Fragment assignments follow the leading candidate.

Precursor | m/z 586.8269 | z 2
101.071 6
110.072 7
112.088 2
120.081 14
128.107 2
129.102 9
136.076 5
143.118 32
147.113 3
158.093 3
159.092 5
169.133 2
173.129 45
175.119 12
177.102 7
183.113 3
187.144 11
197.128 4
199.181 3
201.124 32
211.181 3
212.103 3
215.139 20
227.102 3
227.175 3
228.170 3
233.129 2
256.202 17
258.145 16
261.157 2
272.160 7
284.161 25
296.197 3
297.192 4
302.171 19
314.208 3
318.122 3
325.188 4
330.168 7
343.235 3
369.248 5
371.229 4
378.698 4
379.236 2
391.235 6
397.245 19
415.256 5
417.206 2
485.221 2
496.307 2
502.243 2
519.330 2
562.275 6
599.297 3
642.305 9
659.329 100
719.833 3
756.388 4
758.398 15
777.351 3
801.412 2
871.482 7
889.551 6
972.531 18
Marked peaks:
ion	m/z
y1	175.12
y5	562.28
y6	659.33
y6 2+	330.17
y7	758.40
y8	871.48
y9	972.53
b2	201.12
b3	302.17
b4	415.26
y1-NH3	158.09
y2-NH3	318.12
y6-NH3	642.31
b2-H2O	183.11
b3-H2O	284.16
b4-H2O	397.25
a2	173.13
int VP-CO	169.13
int TL-CO	187.14
int VP	197.13
int PGG	212.10
int TL	215.14
int VTL-H2O	296.20
int VTL	314.21
int PGGL	325.19
int PGGLC(+57.02)	485.22
imm R-NH3	112.09
Best candidate: TVTLVPGGLC(+57.02)R
Estimated confidence: near certain
Mods: carbamidomethylation on C10
Precursor error: +0.8 ppm
Bonds covered: 6 of 10
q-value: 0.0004

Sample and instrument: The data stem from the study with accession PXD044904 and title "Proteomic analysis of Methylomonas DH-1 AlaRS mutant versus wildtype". Derived from Methylomonas sp. The sample: strain: DH-1; material: cells; medium: nitrate mineral salts medium with 20% methane. The protein sample was treated with trypsin for digestion. Mass spectrometer: Q Exactive Plus. Fragmentation method: HCD.